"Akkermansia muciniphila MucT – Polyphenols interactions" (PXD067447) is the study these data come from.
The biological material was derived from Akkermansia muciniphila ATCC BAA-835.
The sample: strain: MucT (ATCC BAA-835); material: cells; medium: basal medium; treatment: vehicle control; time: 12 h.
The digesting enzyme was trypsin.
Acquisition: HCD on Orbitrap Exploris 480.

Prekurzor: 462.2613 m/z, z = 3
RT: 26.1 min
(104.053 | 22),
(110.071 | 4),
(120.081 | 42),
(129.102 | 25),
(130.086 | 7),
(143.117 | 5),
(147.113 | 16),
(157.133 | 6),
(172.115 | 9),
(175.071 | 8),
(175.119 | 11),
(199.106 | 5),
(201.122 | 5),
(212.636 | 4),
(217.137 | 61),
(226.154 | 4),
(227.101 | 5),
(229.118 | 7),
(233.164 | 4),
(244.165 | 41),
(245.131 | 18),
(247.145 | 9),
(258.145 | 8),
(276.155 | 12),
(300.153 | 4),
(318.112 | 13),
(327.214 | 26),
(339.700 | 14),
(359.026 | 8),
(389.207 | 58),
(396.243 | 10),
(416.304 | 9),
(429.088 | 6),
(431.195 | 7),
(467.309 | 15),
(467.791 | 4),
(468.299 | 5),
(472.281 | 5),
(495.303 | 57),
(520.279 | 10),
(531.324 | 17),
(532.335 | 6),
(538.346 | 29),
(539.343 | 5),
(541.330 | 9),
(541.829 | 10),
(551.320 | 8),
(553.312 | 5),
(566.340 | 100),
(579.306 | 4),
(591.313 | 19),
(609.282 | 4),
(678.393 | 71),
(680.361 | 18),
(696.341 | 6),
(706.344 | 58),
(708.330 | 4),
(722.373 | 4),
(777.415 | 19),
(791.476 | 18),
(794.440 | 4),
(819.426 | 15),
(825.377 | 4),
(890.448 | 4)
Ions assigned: immonium M (104.053); b2-17^2+ (120.081); y1-18 (129.102); y1-17 (130.086); y1 (147.113); LD-28 internal (201.122); b4^2+ (212.636); MI-28 internal (217.137); LD internal (229.118); MI internal (245.131); y2-18 (258.145); y2 (276.155); ALD internal (300.153); DAM internal (318.112); b3 (327.214); LDAM internal (431.195); a5 (467.309); b5 (495.303); y4 (520.279); a6 (538.346); b6 (566.340); y5 (591.313); y6 (706.344); y7 (819.426)
Rank 1: RVAPAALDAMIEK
Certainty: high, 99%
Mods: none
Calculated mass: 1383.7544 Da
Mass error: +5.5 ppm
Bond coverage: 9 of 12
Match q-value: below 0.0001
Organism: Akkermansia muciniphila
Precursor neutral mass: 1383.762 Da
Order not fixed by the main ion series: R1-A3, M10-I11